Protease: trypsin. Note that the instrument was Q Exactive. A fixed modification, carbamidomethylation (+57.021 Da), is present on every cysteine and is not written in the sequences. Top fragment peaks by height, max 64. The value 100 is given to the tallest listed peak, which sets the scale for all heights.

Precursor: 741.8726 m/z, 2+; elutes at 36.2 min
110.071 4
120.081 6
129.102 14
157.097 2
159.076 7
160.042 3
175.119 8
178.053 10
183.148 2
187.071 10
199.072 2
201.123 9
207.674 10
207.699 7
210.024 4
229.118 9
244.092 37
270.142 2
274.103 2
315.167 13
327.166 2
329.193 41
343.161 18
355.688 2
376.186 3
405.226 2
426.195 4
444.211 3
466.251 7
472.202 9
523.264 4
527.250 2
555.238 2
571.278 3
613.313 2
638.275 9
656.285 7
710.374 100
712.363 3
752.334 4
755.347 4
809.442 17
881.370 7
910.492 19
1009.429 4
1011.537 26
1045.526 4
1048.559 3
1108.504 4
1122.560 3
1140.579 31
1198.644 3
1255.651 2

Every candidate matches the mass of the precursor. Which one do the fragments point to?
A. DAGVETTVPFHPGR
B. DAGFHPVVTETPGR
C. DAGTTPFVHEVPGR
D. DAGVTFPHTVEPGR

Answer: A

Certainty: very strong
Assigned peaks:
  175.12 y1
  329.19 y3
  466.25 y4
  710.37 y6
  809.44 y7
  405.23 y7^2
  910.49 y8
  1011.54 y9
  1140.58 y10
  187.07 b2
  244.09 b3
  343.16 b4
  472.20 b5
  1122.56 y10-H2O
  555.24 b6-H2O
  656.29 b7-H2O
  159.08 a2
  315.17 a4
  444.21 a5
  129.10 int GV-CO
  157.10 int GV
  201.12 int TV
  229.12 int VE
  110.07 H immonium
  120.08 F immonium